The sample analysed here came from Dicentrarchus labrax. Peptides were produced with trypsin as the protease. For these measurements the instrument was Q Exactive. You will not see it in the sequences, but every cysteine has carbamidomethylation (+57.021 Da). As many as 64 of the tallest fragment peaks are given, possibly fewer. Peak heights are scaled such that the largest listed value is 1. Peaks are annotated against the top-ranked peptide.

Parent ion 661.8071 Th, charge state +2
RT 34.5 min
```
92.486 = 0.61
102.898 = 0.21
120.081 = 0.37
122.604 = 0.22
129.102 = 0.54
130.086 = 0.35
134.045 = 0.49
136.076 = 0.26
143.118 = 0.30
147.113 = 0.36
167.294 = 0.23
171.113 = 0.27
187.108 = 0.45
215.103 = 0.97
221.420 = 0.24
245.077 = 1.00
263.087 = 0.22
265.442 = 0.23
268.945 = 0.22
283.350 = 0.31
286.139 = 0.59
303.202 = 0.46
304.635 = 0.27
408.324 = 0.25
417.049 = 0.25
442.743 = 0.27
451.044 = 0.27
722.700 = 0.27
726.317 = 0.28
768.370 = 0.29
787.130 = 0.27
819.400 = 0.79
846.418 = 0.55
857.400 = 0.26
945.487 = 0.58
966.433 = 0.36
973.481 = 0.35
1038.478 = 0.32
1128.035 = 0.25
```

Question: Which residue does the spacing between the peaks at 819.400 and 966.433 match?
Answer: With a residue mass of 147.035, methionine (M) with oxidation matches the gap of 147.033.

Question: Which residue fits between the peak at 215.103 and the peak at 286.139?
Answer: Observed difference: 71.036. Matching residue: alanine (A). Residue mass: 71.037.

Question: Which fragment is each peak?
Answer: 215.103 is b2; 819.400 is y7; 286.139 is b3; 129.102 is y1-H2O; 303.202 is y3; 187.108 is a2; 147.113 is y1; 966.433 is y8; 973.481 is y9-CH4SO; 130.086 is y1-NH3

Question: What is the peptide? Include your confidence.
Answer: VDAAM[Oxidation]CNIEGVK
Reliability: very strong
Other contenders: none

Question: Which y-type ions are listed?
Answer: y1, y3, y7 and y8.

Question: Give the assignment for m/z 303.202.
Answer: You are looking at y3 at m/z 303.202, which corresponds to the last 3 residues (GVK), charge 1+.

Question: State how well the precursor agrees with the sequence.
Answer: m/z calculated: 661.8076. Resulting error: -0.7 ppm.